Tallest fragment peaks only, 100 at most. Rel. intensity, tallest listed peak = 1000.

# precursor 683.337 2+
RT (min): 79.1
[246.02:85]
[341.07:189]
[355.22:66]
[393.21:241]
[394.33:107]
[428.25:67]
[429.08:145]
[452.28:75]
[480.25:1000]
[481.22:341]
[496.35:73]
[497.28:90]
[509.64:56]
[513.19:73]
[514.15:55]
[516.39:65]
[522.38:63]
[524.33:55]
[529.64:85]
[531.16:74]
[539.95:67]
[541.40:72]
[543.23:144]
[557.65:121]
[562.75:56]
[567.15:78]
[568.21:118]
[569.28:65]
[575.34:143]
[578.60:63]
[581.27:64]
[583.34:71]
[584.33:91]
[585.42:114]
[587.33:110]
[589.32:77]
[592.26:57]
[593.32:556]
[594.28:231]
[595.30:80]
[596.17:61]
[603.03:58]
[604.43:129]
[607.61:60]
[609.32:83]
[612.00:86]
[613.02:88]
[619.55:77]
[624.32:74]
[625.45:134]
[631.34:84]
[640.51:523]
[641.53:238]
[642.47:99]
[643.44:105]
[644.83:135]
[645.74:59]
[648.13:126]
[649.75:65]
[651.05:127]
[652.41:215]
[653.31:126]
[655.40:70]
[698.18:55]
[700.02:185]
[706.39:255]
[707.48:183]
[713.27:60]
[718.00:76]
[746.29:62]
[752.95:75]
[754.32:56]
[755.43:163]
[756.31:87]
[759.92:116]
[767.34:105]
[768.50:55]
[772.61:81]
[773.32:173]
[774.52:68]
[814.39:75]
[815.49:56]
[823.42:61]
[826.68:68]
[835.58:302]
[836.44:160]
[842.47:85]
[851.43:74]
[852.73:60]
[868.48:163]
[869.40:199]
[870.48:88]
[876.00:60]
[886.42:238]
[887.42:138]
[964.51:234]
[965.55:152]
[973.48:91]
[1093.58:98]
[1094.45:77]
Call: GTNEEELISFAR
Confidence: 99%
Modified residues: none; Chemical formula: C58H92N16O22; Explained intensity: 42%; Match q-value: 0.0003; Source protein: Patatin (CFC21_062908, A0A9R1GYD4)
Peak annotations:
480.25  y4
593.32  y5
481.22  y4 13C
835.58  y7
706.39  y6
393.21  y3
886.42  b8
964.51  y8
594.28  y5 13C
869.40  b8-NH3
773.32  b7
868.48  b8-H2O
836.44  y7 13C
965.55  y8 13C
575.34  y5-H2O
887.42  b8 13C
604.43  y10++
1093.58  y9
973.48  b9
870.48  b8-NH3 13C
246.02  y2
1094.45  y9 13C
531.16  b5
513.19  b5-H2O
774.52  b7 13C

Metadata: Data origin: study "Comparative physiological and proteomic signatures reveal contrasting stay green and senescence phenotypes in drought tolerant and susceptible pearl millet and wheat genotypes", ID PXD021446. The study's record names Triticum aestivum and [Pennisetum] glaucum subsp. monodii. Experimental condition: extract: total protein, SDS-PAGE pre-fractionated, in-gel tryptic digest. Cleaved with trypsin. Precursors were fragmented using CID; instrument: LTQ Orbitrap Elite. MS2 resolution: low (0.5 m/z tolerance).